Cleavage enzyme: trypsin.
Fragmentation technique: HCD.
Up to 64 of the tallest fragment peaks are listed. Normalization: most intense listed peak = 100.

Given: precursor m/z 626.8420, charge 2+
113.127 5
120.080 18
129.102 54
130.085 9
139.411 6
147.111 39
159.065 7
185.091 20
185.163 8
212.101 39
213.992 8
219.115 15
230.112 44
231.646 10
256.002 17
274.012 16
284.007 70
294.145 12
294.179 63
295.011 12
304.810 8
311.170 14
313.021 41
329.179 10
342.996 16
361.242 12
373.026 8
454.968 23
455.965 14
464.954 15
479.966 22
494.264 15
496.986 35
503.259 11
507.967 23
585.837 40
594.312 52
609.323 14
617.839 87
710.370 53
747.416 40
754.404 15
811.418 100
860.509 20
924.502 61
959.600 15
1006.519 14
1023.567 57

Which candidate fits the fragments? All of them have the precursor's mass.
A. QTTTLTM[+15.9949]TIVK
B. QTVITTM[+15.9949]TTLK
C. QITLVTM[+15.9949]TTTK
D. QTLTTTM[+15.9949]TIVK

Chosen: B (QTVITTM[+15.9949]TTLK). Looking at matched b and y ions, we get 3 for A, 9 for B, 1 for C and 3 for D.

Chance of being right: 0.99
Peak labels:
y1-H2O: 129.10
y1-NH3: 130.09
y1: 147.11
b2-H2O: 212.10
b2: 230.11
b3-H2O: 311.17
b3: 329.18
y3: 361.24
y5: 609.32
parent-H2O^2: 617.84
y6: 710.37
y7-CH4SO: 747.42
y7: 811.42
y8: 924.50
y9: 1023.57